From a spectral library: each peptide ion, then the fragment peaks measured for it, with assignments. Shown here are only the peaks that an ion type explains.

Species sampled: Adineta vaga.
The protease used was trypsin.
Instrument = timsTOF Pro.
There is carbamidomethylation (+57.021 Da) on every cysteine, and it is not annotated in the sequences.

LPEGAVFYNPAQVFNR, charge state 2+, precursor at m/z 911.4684
436.232[17][y3] 454.228[26][internal PEGAV] 468.248[22][b5] 535.299[25][y4] 539.323[28][a6] 567.315[90][b6] 601.298[16][internal PEGAVF] 663.356[17][y5] 686.390[17][a7] 714.380[38][b7]
831.448[102][y7] 877.444[23][b8] 902.950[21][precursor-NH3++] 945.493[49][y8] 991.489[33][b9] 1108.552[67][y9] 1255.621[70][y10] 1611.793[18][y14] 1708.848[77][y15] 1821.928[1000][precursor]
Chance of being right: 99%

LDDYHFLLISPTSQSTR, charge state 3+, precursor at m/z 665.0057
423.209[47][y8-H2O++] 501.233[38][internal PTSQS] 509.259[69][b8++] 578.292[257][y5] 644.269[135][b5] 661.323[63][y6-H2O] 679.338[394][y6] 758.376[105][y7-H2O] 763.337[32][a6] 776.390[1000][y7]
791.335[232][b6] 863.424[625][y8] 876.426[121][a7] 904.420[433][b7] 976.500[116][y9] 989.507[32][a8] 1017.508[242][b8] 1130.593[45][b9] 1217.606[54][b10]
Chance of being right: 99%

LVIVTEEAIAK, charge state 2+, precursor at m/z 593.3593
213.158[81][b2] 326.242[61][b3] 360.142[97][internal TEE] 402.272[89][y4] 431.180[168][internal TEEA] 459.207[38][internal VTEE] 531.314[157][y5] 643.330[168][y6-NH3] 660.355[197][y6] 761.404[1000][y7]
842.461[129][y8-H2O] 860.473[893][y8] 973.556[914][y9]
Chance of being right: 99%

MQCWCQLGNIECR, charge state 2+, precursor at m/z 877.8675
260.106[113][b2] 319.121[68][internal CW-CO] 335.149[146][y2] 347.118[52][internal CW] 420.138[386][b3] 464.194[296][y3] 577.277[146][y4] 578.222[68][a4] 606.216[85][b4] 635.206[41][internal QCWC]
691.320[127][y5] 748.339[975][y6] 766.247[49][b5] 803.337[76][y12-H2O++] 812.345[100][y12++] 861.421[387][y7] 894.306[150][b6] 979.396[78][a7] 989.483[361][y8] 990.368[59][b7-NH3]
1007.393[60][b7] 1149.514[351][y9] 1291.543[53][b10] 1335.603[79][y10] 1478.600[102][y11-NH3] 1623.683[130][y12] 1754.725[1000][precursor]
Chance of being right: 99%

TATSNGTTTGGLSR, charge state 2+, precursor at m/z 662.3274
343.163[157][b4-H2O] 432.257[50][y4] 457.207[106][b5-H2O] 489.280[467][y5] 515.210[148][b6-NH3] 567.774[68][y12-NH3++] 590.327[713][y6] 653.323[185][precursor-H2O++] 653.822[210][precursor-NH3++] 691.375[882][y7]
792.418[508][y8] 849.443[1000][y9] 963.484[743][y10] 1032.505[161][y11-H2O] 1050.517[740][y11] 1133.556[325][y12-H2O] 1134.532[70][y12-NH3] 1151.567[697][y12]
Chance of being right: 99%

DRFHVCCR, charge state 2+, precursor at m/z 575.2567
495.183[20][y3] 556.263[21][b4] 594.247[30][y4] 655.333[20][b5] 731.305[34][y5] 815.360[11][b6] 878.375[36][y6] 1034.476[109][y7] 1149.505[1000][precursor]
Chance of being right: 99%